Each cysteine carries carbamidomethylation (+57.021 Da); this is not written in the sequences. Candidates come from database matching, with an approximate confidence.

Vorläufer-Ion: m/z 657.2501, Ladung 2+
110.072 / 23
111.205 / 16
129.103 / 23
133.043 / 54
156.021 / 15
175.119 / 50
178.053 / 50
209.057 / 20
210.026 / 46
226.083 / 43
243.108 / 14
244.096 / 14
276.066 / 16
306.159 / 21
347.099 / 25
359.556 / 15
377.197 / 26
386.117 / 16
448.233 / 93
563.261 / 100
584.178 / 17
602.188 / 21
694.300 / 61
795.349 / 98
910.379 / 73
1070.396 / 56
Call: ENCDTMDAAMR (secure)
Mods: only the fixed ones
Elemental formula: C48H80N16O21S3
Theoretical neutral mass: 1312.4846 Da
Share of listed intensity explained: 74%
Backbone bonds with an ion: 9 of 10
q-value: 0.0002
Stretches of unproven order: E1-N2
Fragment matches:
ion	m/z
y1	175.119
y2	306.159
y3	377.197
y4	448.233
y5	563.261
y6	694.300
y7	795.349
y8	910.379
y9	1070.396
b2	244.096
b2-H2O	226.083
b3-H2O	386.117
b5-H2O	602.188
internal CD	276.066
immonium C(cam)	133.043

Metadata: Digestion of the proteins employed trypsin. MS instrument: Q Exactive | fragmentation: HCD.